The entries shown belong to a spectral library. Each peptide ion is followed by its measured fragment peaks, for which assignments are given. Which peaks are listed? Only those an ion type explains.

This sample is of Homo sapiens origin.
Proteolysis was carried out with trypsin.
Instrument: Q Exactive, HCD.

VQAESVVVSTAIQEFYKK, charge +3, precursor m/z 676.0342
  101.0712 : 10 [Imm-Q]
  102.0552 : 8 [Imm-E]
  120.0809 : 21 [Imm-F]
  129.1022 : 36 [y1-18]
  130.0861 : 9 [y1-17]
  136.0756 : 11 [Imm-Y]
  147.1126 : 16 [y1]
  155.0813 : 10 [int(TA-18)]
  159.1127 : 17 [int(SV-28)]
  171.1490 : 13 [int(VV-28)]
  173.0921 : 9 [int(TA)]
  187.1076 : 19 [int(SV)]
  199.1440 : 14 [int(VV)]
  200.1392 : 9 [a2]
  201.0869 : 20 [int(AE)]
  211.1076 : 41 [b2-17]
  228.1341 : 87 [b2]
  268.1654 : 10 [int(SVV-18)]
  270.1082 : 26 [int(AES-18)]
  275.2077 : 14 [y2]
  286.1758 : 22 [int(SVV)]
  288.1187 : 22 [int(AES)]
  292.1653 : 8 [int(YK)]
  298.1395 : 11 [int(ESV-18)]
  299.1711 : 19 [b3]
  316.1500 : 10 [int(ESV)]
  359.1920 : 9 [int(VSTA)]
  387.1872 : 23 [int(AESV)]
  415.2177 : 8 [int(ESVV)]
  438.2705 : 18 [y3]
  497.2356 : 8 [b5-18]
  585.3383 : 21 [y4]
  596.3034 : 14 [b6-18]
  597.2865 : 9 [b6-17]
  607.8233 : 11 [y10^2]
  614.3132 : 11 [b6]
  657.3577 : 14 [y11^2]
  695.3713 : 8 [b7-18]
  706.8920 : 15 [y12^2]
  713.3823 : 9 [b7]
  714.3821 : 20 [y5]
  799.9427 : 7 [y14^2]
  825.4155 : 12 [y6-17]
  842.4394 : 29 [y6]
  899.9811 : 11 [y16^2]
  955.5226 : 38 [y7]
  1026.5613 : 31 [y8]
  1127.6080 : 33 [y9]
  1214.6399 : 100 [y10]
  1313.7087 : 67 [y11]
  1412.7765 : 33 [y12]
Certainty: 99%